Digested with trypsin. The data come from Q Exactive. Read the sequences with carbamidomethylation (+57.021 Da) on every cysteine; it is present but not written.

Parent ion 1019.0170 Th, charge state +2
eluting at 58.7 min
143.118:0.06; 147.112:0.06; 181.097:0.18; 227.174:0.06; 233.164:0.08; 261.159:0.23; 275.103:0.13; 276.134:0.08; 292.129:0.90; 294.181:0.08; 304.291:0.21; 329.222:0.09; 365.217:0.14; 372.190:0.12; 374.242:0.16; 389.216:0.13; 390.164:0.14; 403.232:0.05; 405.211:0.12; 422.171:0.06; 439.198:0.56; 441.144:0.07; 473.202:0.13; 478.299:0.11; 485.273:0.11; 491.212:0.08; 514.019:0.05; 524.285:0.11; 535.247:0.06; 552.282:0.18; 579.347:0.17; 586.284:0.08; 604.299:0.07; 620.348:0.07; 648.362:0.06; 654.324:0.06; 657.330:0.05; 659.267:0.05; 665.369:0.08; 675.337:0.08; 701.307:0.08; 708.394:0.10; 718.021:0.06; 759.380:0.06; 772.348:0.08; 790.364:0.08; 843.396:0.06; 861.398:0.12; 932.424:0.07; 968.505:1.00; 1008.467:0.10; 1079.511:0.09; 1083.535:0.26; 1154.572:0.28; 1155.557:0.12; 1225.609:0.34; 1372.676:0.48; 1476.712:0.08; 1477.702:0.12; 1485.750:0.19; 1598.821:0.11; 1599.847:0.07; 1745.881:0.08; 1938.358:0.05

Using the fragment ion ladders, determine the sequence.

Precursor m/z 1019.0170 at 2+ works out to 2036.019 Da neutral mass.

y series (read from the C-terminus; start 19.018, water plus a proton):
y1 147.112: +128.094 = K
y2 294.181: +147.069 = F
y3 365.217: +71.036 = A
y4 478.299: +113.082 = L/I
y5 579.347: +101.048 = T
y6 708.394: +129.047 = E
y8 968.505: +260.111 = tentatively L/I + M(+15.99), or P + Y, order unknown
y9 1083.535: +115.030 = D
y10 1154.572: +71.037 = A
y11 1225.609: +71.037 = A
y12 1372.676: +147.067 = F
y13 1485.750: +113.074 = L/I
y14 1598.821: +113.071 = L/I
Remaining mass between the last y ion and MH+: 438.21 = an open gap

The b series is read from the N-terminus and starts from a proton (1.007):
b2 292.129: +291.122 = tentatively Q + Y, order unknown
b3 439.198: +147.069 = F
b4 552.282: +113.084 = L/I
b5 665.369: +113.087 = L/I

What the steps support is [291.122 Da]FLLFAAD[260.111 Da]ETLAFK; they leave the rest open. L = Leu or Ile.

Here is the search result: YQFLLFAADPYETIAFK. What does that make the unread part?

YQ accounts for the 291.122 gap (calc. 291.122).
PY accounts for the 260.111 gap (calc. 260.116).
Total: 2036.030 Da calculated, 2036.019 Da from the precursor.

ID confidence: firm
Peak assignments: 147.11 y1; 227.17 internal LL; 233.16 internal FL-CO; 261.16 internal FL; 275.10 b2-NH3; 276.13 internal QF; 292.13 b2; 294.18 y2; 365.22 y3; 374.24 internal FLL; 389.22 internal QFL; 390.16 internal PYE; 403.23 internal LFAA; 422.17 b3-NH3; 439.20 b3; 478.30 y4; 491.21 internal PYET; 524.29 a4; 535.25 b4-NH3; 552.28 b4; 579.35 y5; 604.30 y11-H2O 2+; 665.37 b5; 675.34 internal PYETIA; 708.39 y6; 968.51 y8; 1083.54 y9; 1154.57 y10; 1225.61 y11; 1372.68 y12; 1485.75 y13; 1598.82 y14